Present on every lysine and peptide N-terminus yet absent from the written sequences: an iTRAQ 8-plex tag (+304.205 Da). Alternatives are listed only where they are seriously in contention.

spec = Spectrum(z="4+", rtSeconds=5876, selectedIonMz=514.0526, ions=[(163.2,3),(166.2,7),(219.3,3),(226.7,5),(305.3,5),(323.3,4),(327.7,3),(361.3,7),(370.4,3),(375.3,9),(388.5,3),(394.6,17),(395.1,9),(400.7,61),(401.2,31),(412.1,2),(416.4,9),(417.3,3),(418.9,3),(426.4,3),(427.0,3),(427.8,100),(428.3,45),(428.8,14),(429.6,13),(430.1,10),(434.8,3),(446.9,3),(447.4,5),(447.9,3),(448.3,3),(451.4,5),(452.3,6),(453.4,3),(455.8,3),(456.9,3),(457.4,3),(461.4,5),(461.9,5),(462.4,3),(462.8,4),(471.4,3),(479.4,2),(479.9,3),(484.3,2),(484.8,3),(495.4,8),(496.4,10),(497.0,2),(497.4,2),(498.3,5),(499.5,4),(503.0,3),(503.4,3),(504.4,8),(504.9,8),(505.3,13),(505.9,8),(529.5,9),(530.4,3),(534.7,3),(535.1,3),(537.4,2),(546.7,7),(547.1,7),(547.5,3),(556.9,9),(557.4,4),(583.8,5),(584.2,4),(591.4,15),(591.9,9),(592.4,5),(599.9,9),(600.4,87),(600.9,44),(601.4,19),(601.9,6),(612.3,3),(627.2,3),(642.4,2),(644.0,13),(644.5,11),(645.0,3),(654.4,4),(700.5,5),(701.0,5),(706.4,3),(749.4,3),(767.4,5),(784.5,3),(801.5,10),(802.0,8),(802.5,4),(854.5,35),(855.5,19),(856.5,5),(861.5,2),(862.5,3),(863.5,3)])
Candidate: M[Oxidation]N[Deamidated]SIKPDLIQLR (prob. 95%)
Modified residues: oxidation on M1 and deamidation on N2; Chemical formula: C76[13C]14H157N23[15N]2O26S; Explained intensity: 33%; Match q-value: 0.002; Observed mass: 2052.181 Da
Identified fragments: 416.4: y(3) | 417.3: y(3) isotope | 427.8: y(7)^2+ | 452.3: b(1) | 529.5: y(4) | 530.4: y(4) isotope | 600.4: b(5)^2+ | 642.4: y(5) | 644.0: y(8)^2+ | 654.4: b(3) | 767.4: b(4) | 801.5: y(11)^2+ | 854.5: y(7) | 855.5: y(7) isotope

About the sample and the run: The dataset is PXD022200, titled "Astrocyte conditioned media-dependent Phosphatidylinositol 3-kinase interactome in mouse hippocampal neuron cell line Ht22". Taxonomy: Mus musculus. The study asks which proteins bind neuronal PI3K in response to astrocyte-secreted signals. Sample conditions: strain: Ht22; material: cells; extract: PI3K p85 immunoprecipitate; mixed channels: astrocyte conditioned media x3, cell-free media x3, blocking-peptide negative control. Digested with trypsin. Data were collected with CID fragmentation on Orbitrap Fusion. MS2 resolution: low (0.5 m/z tolerance).